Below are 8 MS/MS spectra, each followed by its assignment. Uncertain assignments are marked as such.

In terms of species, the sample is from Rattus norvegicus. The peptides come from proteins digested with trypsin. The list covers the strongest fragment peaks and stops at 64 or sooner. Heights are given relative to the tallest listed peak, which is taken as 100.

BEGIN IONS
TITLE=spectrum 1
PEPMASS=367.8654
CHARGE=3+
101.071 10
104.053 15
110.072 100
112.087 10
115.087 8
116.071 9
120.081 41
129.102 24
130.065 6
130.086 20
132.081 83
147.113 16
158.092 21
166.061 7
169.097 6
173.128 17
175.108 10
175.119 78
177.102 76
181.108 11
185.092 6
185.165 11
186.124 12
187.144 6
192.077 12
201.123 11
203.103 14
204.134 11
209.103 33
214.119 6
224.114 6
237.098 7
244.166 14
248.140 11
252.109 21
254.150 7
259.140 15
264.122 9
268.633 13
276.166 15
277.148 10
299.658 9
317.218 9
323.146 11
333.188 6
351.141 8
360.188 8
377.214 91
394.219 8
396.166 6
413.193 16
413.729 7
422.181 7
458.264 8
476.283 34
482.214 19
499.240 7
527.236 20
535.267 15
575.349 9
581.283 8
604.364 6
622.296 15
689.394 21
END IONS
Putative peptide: [+57.0215]-FAHNVVTTR, probability 0.70 or something else, probability 0.30
Matched peaks: 110.07 [imm(H)]; 112.09 [imm(R-NH3)]; 120.08 [imm(F)]; 158.09 [y1-NH3]; 173.13 [int VT-CO]; 175.11 [int TT-CO]; 175.12 [y1]; 177.10 [a1]; 181.11 [int AH-CO]; 185.09 [int TT-H2O]; 186.12 [int NV-CO]; 201.12 [int VT]; 203.10 [int TT]; 209.10 [int AH]; 214.12 [int NV]; 224.11 [int HN-CO]; 248.14 [a2]; 252.11 [int HN]; 259.14 [y2-NH3]; 264.12 [b4^2]; 276.17 [y2]; 323.15 [int AHN]; 360.19 [y3-NH3]; 377.21 [y3]; 413.19 [b3]; 413.73 [y7^2]; 476.28 [y4]; 499.24 [a4]; 527.24 [b4]; 575.35 [y5]; 689.39 [y6]

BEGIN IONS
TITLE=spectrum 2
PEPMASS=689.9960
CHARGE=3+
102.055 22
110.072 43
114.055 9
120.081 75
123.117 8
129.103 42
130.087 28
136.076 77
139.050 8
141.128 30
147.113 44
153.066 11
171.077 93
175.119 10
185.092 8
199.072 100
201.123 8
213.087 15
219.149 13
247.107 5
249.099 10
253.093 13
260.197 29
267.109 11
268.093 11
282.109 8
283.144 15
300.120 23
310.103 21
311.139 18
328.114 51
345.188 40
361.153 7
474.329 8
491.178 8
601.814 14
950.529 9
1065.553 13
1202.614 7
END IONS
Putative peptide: [+26.0157]-DGEYFVEHDGGNTFTILK, probability 0.85 or something else, probability 0.15
PTMs: an acetaldehyde adduct on the N-terminus | Matched intensity: 81% | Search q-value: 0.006
Matched peaks: 102.06 [imm(E)]; 110.07 [imm(H)]; 114.06 [a1]; 120.08 [imm(F)]; 129.10 [y1-H2O]; 130.09 [y1-NH3]; 136.08 [imm(Y)]; 147.11 [y1]; 171.08 [a2]; 199.07 [b2]; 249.10 [int EH-H2O]; 253.09 [int HD]; 260.20 [y2]; 267.11 [int EH]; 283.14 [int YF-CO]; 300.12 [a3]; 310.10 [b3-H2O]; 311.14 [int YF]; 328.11 [b3]; 474.33 [y4]; 491.18 [b4]; 601.81 [y11^2]; 950.53 [y9]; 1065.55 [y10]; 1202.61 [y11]

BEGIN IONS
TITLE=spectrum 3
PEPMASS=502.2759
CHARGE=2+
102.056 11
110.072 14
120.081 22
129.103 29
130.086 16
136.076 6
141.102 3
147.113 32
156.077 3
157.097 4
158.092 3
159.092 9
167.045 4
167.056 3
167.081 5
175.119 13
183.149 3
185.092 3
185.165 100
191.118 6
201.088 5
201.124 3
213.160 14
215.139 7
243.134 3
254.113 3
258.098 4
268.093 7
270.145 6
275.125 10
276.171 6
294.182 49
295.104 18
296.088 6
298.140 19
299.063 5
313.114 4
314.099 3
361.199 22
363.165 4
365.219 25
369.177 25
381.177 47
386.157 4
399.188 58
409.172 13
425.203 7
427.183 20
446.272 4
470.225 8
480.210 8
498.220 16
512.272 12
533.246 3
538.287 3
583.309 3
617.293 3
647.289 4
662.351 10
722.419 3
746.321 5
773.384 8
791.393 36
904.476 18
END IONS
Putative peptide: VLEN[-17.0265]SLAFK, probability 0.70 or something else, probability 0.30
Matched peaks: 102.06 [imm(E)]; 120.08 [imm(F)]; 129.10 [y1-H2O]; 130.09 [y1-NH3]; 147.11 [y1]; 185.17 [a2]; 213.16 [b2]; 276.17 [y2-H2O]; 294.18 [y2]; 296.09 [int EN[-17.0265]S-H2O]; 298.14 [int N[-17.0265]SL]; 314.10 [int EN[-17.0265]S]; 365.22 [y3]; 369.18 [int N[-17.0265]SLA]; 427.18 [int LEN[-17.0265]S]; 662.35 [y6]; 773.38 [y7-H2O]; 791.39 [y7]; 904.48 [y8]

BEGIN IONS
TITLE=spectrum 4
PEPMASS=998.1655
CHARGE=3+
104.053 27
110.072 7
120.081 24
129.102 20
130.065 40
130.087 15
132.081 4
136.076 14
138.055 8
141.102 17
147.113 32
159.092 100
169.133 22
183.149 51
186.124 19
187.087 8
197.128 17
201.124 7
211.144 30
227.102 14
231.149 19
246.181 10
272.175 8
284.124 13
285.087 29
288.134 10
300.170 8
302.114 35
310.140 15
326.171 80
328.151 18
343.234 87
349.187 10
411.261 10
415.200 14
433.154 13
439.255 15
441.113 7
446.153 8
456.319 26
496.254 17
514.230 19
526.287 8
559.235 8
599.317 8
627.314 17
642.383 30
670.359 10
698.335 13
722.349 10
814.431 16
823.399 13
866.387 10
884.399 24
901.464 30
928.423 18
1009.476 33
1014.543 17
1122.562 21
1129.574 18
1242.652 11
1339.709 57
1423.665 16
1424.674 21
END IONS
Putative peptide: [+57.0215]-KYFPETWIWDMVPLDLSGDGELPVK, probability 0.85 or something else, probability 0.15
PTMs: carbamidomethylation on the N-terminus | Matched intensity: 82% | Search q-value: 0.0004
Matched peaks: 104.05 [imm(M)]; 120.08 [imm(F)]; 129.10 [y1-H2O]; 130.09 [y1-NH3]; 136.08 [imm(Y)]; 147.11 [y1]; 159.09 [imm(W)]; 169.13 [int VP-CO]; 183.15 [int PL-CO]; 186.12 [b1]; 197.13 [int VP]; 201.12 [int LS]; 211.14 [int PL]; 227.10 [int PE]; 246.18 [y2]; 272.18 [int WI-CO]; 288.13 [int TW]; 300.17 [int WI]; 302.11 [int WD]; 310.14 [int PET-H2O]; 326.17 [int PLD]; 328.15 [int PET]; 343.23 [y3]; 349.19 [b2]; 415.20 [int IWD]; 433.15 [int WDM]; 439.26 [int PLDL]; 456.32 [y4]; 496.25 [b3]; 514.23 [int PETW]; 526.29 [int PLDLS]; 627.31 [int PETWI]; 642.38 [y6]; 670.36 [y13^2]; 722.35 [b5]; 814.43 [y8]; 823.40 [b6]; 901.46 [y9]; 1009.48 [b7]; 1014.54 [y10]; 1122.56 [b8]; 1129.57 [y11]; 1242.65 [y12]; 1339.71 [y13]; 1423.67 [b10]; 1424.67 [b10 isotope]

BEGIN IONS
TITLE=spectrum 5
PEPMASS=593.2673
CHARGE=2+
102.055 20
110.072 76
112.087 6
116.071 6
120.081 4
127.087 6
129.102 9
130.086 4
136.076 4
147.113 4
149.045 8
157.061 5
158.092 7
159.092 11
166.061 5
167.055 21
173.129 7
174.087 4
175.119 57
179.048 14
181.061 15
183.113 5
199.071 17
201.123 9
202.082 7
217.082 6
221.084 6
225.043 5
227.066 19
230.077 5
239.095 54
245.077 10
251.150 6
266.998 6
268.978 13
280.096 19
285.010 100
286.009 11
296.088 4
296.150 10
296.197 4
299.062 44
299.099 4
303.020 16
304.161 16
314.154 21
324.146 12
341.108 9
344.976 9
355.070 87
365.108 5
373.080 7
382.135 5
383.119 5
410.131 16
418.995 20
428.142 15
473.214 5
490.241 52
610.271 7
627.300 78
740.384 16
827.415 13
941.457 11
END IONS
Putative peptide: EDNSIHWER, probability 0.99
PTMs: none | Matched intensity: 48% | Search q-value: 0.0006
Matched peaks: 102.06 [a1]; 110.07 [imm(H)]; 112.09 [imm(R-NH3)]; 158.09 [y1-NH3]; 159.09 [imm(W)]; 173.13 [int SI-CO]; 174.09 [int NS-CO]; 175.12 [y1]; 183.11 [int SI-H2O]; 201.12 [int SI]; 202.08 [int NS]; 217.08 [a2]; 227.07 [b2-H2O]; 230.08 [int DN]; 245.08 [b2]; 251.15 [int IH]; 296.15 [int HW-CO]; 304.16 [y2]; 314.15 [y4^2]; 324.15 [int HW]; 341.11 [b3-H2O]; 428.14 [b4-H2O]; 473.21 [y3-NH3]; 490.24 [y3]; 610.27 [y4-NH3]; 627.30 [y4]; 740.38 [y5]; 827.42 [y6]; 941.46 [y7]

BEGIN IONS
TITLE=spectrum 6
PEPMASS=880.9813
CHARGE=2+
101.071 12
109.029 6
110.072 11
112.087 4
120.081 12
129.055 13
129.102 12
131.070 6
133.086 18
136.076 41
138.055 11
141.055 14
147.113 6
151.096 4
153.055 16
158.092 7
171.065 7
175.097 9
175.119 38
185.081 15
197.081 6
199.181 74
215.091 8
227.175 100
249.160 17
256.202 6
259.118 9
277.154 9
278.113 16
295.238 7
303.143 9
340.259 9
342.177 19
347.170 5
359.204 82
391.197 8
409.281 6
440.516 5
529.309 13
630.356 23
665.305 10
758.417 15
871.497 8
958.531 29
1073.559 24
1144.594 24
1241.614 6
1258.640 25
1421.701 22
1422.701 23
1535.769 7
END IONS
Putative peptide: LLIYNAN[+0.9840]SLQTGIPSR, probability 0.99
PTMs: deamidation on N7 | Matched intensity: 73% | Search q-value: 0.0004
Matched peaks: 101.07 [imm(Q)]; 112.09 [imm(R-NH3)]; 136.08 [imm(Y)]; 158.09 [y1-NH3]; 175.12 [y1]; 199.18 [a2]; 227.18 [b2]; 249.16 [int IY-CO]; 277.15 [int IY]; 278.11 [int YN]; 340.26 [b3]; 342.18 [y3-NH3]; 359.20 [y3]; 391.20 [int IYN]; 529.31 [y5]; 630.36 [y6]; 758.42 [y7]; 871.50 [y8]; 958.53 [y9]; 1073.56 [y10]; 1144.59 [y11]; 1241.61 [y12-NH3]; 1258.64 [y12]; 1421.70 [y13]; 1422.70 [y13 isotope]

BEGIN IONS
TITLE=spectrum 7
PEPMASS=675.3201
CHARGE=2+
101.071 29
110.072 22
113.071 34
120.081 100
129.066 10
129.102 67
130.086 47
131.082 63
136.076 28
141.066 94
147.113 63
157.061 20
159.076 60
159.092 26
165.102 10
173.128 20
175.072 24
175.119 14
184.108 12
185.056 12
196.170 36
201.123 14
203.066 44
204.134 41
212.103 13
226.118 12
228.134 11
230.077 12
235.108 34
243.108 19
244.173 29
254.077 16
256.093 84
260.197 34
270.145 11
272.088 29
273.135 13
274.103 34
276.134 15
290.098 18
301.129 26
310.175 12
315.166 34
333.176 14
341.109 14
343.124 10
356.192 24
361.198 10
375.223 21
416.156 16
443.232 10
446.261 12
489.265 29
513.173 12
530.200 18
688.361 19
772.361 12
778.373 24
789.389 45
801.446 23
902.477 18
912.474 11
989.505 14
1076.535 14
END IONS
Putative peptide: ASDSSINWNN[+0.9840]LK, probability 0.95
PTMs: deamidation on N10 | Matched intensity: 50% | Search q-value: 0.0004
Matched peaks: 129.10 [y1-H2O]; 130.09 [y1-NH3]; 131.08 [a2]; 141.07 [b2-H2O]; 147.11 [y1]; 159.08 [b2]; 159.09 [imm(W)]; 256.09 [b3-H2O]; 260.20 [y2]; 272.09 [int SDS-H2O]; 274.10 [b3]; 290.10 [int SDS]; 315.17 [int SIN]; 343.12 [b4-H2O]; 375.22 [y3]; 416.16 [int WNN[+0.9840]]; 489.27 [y4]; 530.20 [int NWNN[+0.9840]]; 772.36 [y6-NH3]; 789.39 [y6]; 902.48 [y7]; 989.51 [y8]; 1076.54 [y9]

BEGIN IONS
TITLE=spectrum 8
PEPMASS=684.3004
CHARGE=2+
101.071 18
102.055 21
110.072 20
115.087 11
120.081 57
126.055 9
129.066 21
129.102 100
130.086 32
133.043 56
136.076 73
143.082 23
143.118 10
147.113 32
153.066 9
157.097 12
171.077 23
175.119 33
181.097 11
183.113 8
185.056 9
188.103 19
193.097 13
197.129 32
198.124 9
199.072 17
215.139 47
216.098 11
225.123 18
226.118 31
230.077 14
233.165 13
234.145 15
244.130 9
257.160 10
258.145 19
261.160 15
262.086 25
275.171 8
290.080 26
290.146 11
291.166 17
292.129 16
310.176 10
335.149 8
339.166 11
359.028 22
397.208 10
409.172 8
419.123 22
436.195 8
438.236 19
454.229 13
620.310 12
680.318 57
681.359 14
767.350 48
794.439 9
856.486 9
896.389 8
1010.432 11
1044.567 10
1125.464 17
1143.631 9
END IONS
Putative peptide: ELDNQ[+0.9840]SPFTC[+57.0215]R, probability 0.95
PTMs: deamidation on Q5 and carbamidomethylation on C10 | Matched intensity: 29% | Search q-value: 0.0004
Matched peaks: 102.06 [a1]; 120.08 [imm(F)]; 133.04 [imm(C(cam))]; 175.12 [y1]; 215.14 [a2]; 225.12 [b2-H2O]; 335.15 [y2]; 436.20 [y3]; 680.32 [y5]; 767.35 [y6]; 896.39 [y7]; 1010.43 [y8]; 1125.46 [y9]